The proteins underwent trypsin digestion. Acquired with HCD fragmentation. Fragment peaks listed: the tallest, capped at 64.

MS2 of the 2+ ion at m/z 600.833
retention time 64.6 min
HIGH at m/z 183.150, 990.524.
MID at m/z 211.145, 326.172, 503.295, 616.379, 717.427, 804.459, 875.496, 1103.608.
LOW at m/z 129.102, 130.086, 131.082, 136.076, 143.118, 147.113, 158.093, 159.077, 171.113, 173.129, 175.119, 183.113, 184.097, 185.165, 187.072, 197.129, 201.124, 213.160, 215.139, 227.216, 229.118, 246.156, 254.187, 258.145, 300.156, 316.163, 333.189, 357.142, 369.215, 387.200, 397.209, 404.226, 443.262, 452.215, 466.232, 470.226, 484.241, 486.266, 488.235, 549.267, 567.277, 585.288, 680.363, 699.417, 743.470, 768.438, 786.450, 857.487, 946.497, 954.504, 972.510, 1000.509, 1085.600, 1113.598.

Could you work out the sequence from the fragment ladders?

Precursor neutral mass is 1199.651 Da (m/z 600.833, charge state 2+).

Start at 19.018 (water plus a proton) and follow the y series from the C-terminus:
y1 175.119: +156.101 = R
y2 246.156: +71.037 = A
y3 333.189: +87.033 = S
y4 404.226: +71.037 = A
y5 503.295: +99.069 = V
y6 616.379: +113.084 = L/I
y7 717.427: +101.048 = T
y8 804.459: +87.032 = S
y9 875.496: +71.037 = A
y10 990.524: +115.028 = D
y11 1103.608: +113.084 = L/I
Remainder from the last y ion to MH+: 97.05 = P

b-ion ladder, read starting at the N-terminus, from a single proton (1.007):
b2 211.145: +210.138 = a gap consistent with L/I + P
b3 326.172: +115.027 = D
b4 397.209: +71.037 = A
b5 484.241: +87.032 = S
b6 585.288: +101.047 = T

The peptide comes out as PLDASTIVASAR, calculated mass 1199.651 Da. The steps do not tell L from I, so the letters chosen there are not shown by the ladders.

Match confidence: confident, 99%
Labelled peaks:
175.119	y1+
246.156	y2+
333.189	y3+
404.226	y4+
503.295	y5+
616.379	y6+
717.427	y7+
804.459	y8+
875.496	y9+
990.524	y10+
1103.608	y11+
211.145	b2+
326.172	b3+
397.209	b4+
484.241	b5+
585.288	b6+
158.093	y1-NH3+
316.163	y3-NH3+
387.200	y4-NH3+
486.266	y5-NH3+
699.417	y7-H2O+
786.450	y8-H2O+
857.487	y9-H2O+
972.510	y10-H2O+
1085.600	y11-H2O+
466.232	b5-H2O+
567.277	b6-H2O+
680.363	b7-H2O+
183.150	a2+
369.215	a4+
131.082	int AS-CO
143.118	int VA-CO
159.077	int AS
171.113	int VA
185.165	int IV-CO
187.072	int DA
197.129	int TI-H2O
201.124	int LD-CO
213.160	int IV
215.139	int TI
229.118	int LD
258.145	int VAS
300.156	int LDA